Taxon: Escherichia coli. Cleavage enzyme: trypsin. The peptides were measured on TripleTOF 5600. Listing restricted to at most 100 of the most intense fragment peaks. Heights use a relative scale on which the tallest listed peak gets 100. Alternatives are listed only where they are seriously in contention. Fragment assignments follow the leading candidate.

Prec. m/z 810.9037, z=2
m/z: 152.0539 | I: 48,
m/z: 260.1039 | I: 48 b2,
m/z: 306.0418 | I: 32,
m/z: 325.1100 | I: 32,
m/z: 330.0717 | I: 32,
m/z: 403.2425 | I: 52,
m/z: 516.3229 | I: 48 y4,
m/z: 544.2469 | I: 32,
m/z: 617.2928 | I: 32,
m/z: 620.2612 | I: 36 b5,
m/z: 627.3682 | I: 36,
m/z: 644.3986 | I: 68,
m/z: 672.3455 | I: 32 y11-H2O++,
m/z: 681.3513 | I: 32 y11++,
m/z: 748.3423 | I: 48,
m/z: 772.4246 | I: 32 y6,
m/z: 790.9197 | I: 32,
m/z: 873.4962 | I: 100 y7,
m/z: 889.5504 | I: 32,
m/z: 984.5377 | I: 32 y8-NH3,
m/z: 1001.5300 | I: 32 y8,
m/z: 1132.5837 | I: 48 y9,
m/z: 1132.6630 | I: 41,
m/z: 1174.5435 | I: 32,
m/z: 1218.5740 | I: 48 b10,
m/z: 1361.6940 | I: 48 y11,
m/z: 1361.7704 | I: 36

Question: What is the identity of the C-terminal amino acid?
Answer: It is lysine (K).

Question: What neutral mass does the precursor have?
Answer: M = (m/z − 1.00728) × 2 = 1619.793 Da.

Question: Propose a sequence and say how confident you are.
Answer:
1. MQTQMQTQQIQQK (prob. 0.99)